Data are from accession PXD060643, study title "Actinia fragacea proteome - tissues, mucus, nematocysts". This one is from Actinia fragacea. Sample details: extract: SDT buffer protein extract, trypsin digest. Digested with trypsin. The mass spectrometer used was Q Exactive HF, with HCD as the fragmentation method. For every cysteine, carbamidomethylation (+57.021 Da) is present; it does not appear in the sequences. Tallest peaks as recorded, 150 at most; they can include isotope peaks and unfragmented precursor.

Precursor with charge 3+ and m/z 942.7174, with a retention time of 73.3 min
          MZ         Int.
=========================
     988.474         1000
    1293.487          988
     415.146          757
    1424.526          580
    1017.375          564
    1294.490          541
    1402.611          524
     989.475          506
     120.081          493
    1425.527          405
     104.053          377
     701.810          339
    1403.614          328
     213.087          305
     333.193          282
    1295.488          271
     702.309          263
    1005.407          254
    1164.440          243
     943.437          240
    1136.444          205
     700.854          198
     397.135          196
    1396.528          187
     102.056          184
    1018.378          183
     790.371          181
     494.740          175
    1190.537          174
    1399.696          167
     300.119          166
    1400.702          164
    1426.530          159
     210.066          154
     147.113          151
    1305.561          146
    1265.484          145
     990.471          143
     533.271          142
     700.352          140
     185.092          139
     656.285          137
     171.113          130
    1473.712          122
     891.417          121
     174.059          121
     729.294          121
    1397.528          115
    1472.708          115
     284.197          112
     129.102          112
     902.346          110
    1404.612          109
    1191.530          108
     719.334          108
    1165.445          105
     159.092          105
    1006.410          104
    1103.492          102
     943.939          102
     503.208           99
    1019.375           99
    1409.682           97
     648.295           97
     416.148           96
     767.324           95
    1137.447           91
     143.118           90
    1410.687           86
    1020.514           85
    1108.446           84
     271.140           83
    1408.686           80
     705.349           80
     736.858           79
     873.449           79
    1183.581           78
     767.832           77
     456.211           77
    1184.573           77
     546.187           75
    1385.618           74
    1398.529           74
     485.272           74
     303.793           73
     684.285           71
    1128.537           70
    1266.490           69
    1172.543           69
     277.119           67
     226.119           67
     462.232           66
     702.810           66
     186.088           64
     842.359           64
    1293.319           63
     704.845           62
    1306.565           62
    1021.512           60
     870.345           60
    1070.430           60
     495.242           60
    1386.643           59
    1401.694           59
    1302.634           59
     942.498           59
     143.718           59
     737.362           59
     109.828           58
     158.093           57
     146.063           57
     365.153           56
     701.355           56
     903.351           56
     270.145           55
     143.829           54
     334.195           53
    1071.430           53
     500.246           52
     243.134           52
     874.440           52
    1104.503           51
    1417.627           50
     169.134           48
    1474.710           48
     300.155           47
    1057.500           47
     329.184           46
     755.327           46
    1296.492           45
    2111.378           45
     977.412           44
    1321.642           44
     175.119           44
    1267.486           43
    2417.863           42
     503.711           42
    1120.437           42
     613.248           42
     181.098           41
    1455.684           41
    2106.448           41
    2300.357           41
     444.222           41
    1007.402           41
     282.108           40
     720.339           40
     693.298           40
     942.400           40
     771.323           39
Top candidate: (ac)-MDPNRMDDFEMPDSDPTAADAEWK
Assignment confidence: very high, 99%
Monoisotopic mass: 2825.1255 Da
Bond coverage: 19 of 23
Source protein: Filamin-A-like (LOC116305872, A0A6P8IWE9)
Order not shown by the fragments: D2-R5, M6-D7
Labelled peaks: 988.474 y9, 1293.487 b10, 415.146 PDSD internal, 1424.526 b11, 1017.375 b8, 1294.490 b10 iso1, 1402.611 y13, 989.475 y9 iso1, 120.081 imm F, 1425.527 b11 iso1, 104.053 imm M, 701.810 y13^2+, 1403.614 y13 iso1, 213.087 DP internal, 333.193 y2, 1295.488 b10 iso2, 702.309 y13^2+ iso1, 1164.440 b9, 1136.444 a9, 1396.528 a11, 102.056 imm E, 1018.378 b8 iso1, 790.371 y7, 494.740 y9^2+, 1190.537 y11, 300.119 PDS internal, 1426.530 b11 iso2, 147.113 y1, 1305.561 y12, 1265.484 a10, 990.471 y9 iso2, 533.271 y4, 185.092 DP-CO internal, 656.285 b5, 891.417 y8, 174.059 b1, 729.294 PNRMDD internal, 1397.528 a11 iso1, 129.102 y1-H2O, 902.346 b7, 1404.612 y13 iso2, 719.334 y6, 1165.445 b9 iso1, 159.092 imm W, 1103.492 y10, 1019.375 b8 iso2, 648.295 y5, 416.148 PDSD internal iso1, 767.324 y14^2+, 1137.447 a9 iso1, 767.832 y14^2+ iso1, 456.211 PTAAD internal, 1398.529 a11 iso2, 1266.490 a10 iso1, 277.119 FE internal, 462.232 y3, 702.810 y13^2+ iso2, 1306.565 y12 iso1, 495.242 y9^2+ iso1, 146.063 a1, 903.351 b7 iso1, 270.145 PTA internal, 334.195 y2 iso1, 1104.503 y10 iso1, 1296.492 b10 iso3, 1267.486 a10 iso2, 613.248 PDSDPT internal, 444.222 y3-H2O, 282.108 PDS-H2O internal, 720.339 y6 iso1, 693.298 y13-NH3^2+